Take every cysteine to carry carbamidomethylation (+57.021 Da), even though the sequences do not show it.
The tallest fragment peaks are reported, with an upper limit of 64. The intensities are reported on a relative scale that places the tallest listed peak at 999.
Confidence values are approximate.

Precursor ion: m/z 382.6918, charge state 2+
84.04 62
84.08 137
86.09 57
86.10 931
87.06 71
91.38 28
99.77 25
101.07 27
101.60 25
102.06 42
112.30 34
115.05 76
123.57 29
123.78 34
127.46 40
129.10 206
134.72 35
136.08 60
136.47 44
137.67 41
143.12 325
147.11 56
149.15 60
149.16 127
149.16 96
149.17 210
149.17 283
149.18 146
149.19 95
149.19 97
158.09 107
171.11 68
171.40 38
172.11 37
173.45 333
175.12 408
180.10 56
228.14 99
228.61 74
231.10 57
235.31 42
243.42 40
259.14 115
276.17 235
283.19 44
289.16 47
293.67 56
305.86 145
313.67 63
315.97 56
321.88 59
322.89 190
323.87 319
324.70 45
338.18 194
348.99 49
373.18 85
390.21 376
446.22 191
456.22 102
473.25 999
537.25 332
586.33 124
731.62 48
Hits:
1. GGIM(ox)NTR: confident
Mods: oxidation on M4
Precursor mass error: +5.7 ppm
Explained intensity: 45%
Bonds covered: 5 of 6
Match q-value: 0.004
Precursor neutral mass: 763.369 Da
Order taken from the database: none
Identified fragments: 86.10 -> L/I immonium, 87.06 -> a2+, 115.05 -> b2+, 158.09 -> y1-NH3+, 175.12 -> y1+, 228.14 -> b3+, 259.14 -> y2-NH3+, 276.17 -> y2+, 373.18 -> y3-NH3+, 390.21 -> y3+, 473.25 -> y4-CH4SO+, 537.25 -> y4+, 586.33 -> y5-CH4SO+

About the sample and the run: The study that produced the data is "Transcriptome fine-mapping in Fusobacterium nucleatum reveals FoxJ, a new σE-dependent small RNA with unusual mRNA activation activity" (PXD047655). Sample from Fusobacterium nucleatum subsp. nucleatum ATCC 23726. Experimental condition: strain: ATCC 23726; material: cells; genome: NZ_CP028109.1. Digested with trypsin. Spectra were acquired by HCD fragmentation; the instrument was Orbitrap Fusion.